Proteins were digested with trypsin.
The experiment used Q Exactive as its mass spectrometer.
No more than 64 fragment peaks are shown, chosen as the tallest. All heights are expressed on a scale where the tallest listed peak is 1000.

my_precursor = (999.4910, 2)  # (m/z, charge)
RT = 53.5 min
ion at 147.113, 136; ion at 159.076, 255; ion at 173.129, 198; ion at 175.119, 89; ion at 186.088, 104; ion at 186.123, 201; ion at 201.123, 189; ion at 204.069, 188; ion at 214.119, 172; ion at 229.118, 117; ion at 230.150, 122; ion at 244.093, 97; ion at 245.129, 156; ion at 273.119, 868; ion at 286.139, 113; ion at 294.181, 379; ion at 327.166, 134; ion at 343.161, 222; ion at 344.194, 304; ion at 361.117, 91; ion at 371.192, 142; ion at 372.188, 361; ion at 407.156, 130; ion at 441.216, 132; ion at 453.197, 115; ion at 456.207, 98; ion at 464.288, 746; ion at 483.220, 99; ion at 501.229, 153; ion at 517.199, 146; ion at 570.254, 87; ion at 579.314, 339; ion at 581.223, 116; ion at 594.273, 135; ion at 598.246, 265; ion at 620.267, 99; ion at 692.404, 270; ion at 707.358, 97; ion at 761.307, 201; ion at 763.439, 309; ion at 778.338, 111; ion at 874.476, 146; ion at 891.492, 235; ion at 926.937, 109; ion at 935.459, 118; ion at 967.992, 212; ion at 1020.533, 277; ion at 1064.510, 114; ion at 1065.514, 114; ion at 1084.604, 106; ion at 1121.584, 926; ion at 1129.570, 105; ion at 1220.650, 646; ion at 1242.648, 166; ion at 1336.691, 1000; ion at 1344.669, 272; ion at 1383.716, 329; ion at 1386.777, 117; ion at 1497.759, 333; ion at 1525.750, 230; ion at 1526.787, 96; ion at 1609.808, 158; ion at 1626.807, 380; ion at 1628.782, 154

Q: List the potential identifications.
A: SANVENYVTEQALDGLFK 0.99

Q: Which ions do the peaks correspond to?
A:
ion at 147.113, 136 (y1); ion at 159.076, 255 (b2); ion at 173.129, 198 (VT-CO internal); ion at 175.119, 89 (?); ion at 186.088, 104 (AN internal); ion at 186.123, 201 (NV-CO internal); ion at 201.123, 189 (VT internal); ion at 204.069, 188 (?); ion at 214.119, 172 (NV internal); ion at 229.118, 117 (VE internal); ion at 230.150, 122 (?); ion at 244.093, 97 (EN internal); ion at 245.129, 156 (?); ion at 273.119, 868 (b3); ion at 286.139, 113 (LDG internal); ion at 294.181, 379 (y2); ion at 327.166, 134 (?); ion at 343.161, 222 (NVE internal); ion at 344.194, 304 (a4); ion at 361.117, 91 (?); ion at 371.192, 142 (?); ion at 372.188, 361 (b4); ion at 407.156, 130 (ENY internal); ion at 441.216, 132 (?); ion at 453.197, 115 (?); ion at 456.207, 98 (?); ion at 464.288, 746 (y4); ion at 483.220, 99 (b5-H2O); ion at 501.229, 153 (b5); ion at 517.199, 146 (?); ion at 570.254, 87 (?); ion at 579.314, 339 (y5); ion at 581.223, 116 (?); ion at 594.273, 135 (?); ion at 598.246, 265 (b6-NH3); ion at 620.267, 99 (?); ion at 692.404, 270 (y6); ion at 707.358, 97 (?); ion at 761.307, 201 (b7-NH3); ion at 763.439, 309 (y7); ion at 778.338, 111 (b7); ion at 874.476, 146 (y8-NH3); ion at 891.492, 235 (y8); ion at 926.937, 109 (?); ion at 935.459, 118 (?); ion at 967.992, 212 (?); ion at 1020.533, 277 (y9); ion at 1064.510, 114 (?); ion at 1065.514, 114 (?); ion at 1084.604, 106 (?); ion at 1121.584, 926 (y10); ion at 1129.570, 105 (?); ion at 1220.650, 646 (y11); ion at 1242.648, 166 (?); ion at 1336.691, 1000 (?); ion at 1344.669, 272 (?); ion at 1383.716, 329 (y12); ion at 1386.777, 117 (?); ion at 1497.759, 333 (y13); ion at 1525.750, 230 (?); ion at 1526.787, 96 (?); ion at 1609.808, 158 (?); ion at 1626.807, 380 (y14); ion at 1628.782, 154 (?)

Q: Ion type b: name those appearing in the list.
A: b2, b3, b4, b5 and b7.

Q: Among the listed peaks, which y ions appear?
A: y1, y2, y4, y5, y6, y7, y8, y9, y10, y11, y12, y13 and y14.

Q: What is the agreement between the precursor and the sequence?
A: Since the calculated m/z is 999.4944, the error works out to -3.4 ppm.